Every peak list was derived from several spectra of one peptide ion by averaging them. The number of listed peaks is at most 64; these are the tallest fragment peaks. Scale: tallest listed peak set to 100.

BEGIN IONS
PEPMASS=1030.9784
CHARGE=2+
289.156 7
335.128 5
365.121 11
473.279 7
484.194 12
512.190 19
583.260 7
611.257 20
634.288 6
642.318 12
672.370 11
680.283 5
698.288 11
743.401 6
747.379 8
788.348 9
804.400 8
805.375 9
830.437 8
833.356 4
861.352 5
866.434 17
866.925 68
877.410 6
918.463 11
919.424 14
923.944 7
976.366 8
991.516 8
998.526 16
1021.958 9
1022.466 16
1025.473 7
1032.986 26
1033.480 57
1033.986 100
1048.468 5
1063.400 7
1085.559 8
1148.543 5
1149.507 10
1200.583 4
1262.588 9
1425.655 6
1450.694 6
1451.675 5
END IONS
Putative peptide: C[Carbamidomethyl]FGFVSYDSPASAQAAINR
Confidence in the match: 99%
Elemental formula: C90H133N25O29S; Bond coverage: 13 of 18
Interpreted peaks:
611.26: b5+
512.19: b4+
998.53: y10+
1022.47: prec-NH3++
484.19: a4+
672.37: y6+
698.29: b6+
365.12: b3+
1021.96: prec-H2O++
976.37: b8+
830.44: y8+
1085.56: y11+
1063.40: b9+
583.26: a5+
473.28: y4+
289.16: y2+
743.40: y7+
877.41: y17++
1450.69: y14+
861.35: b7+
1451.68: y14+ M+1
680.28: b6-H2O+
1200.58: y12+
833.36: a7+

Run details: This sample is of Zea mays origin. Note that fragmentation was by CID.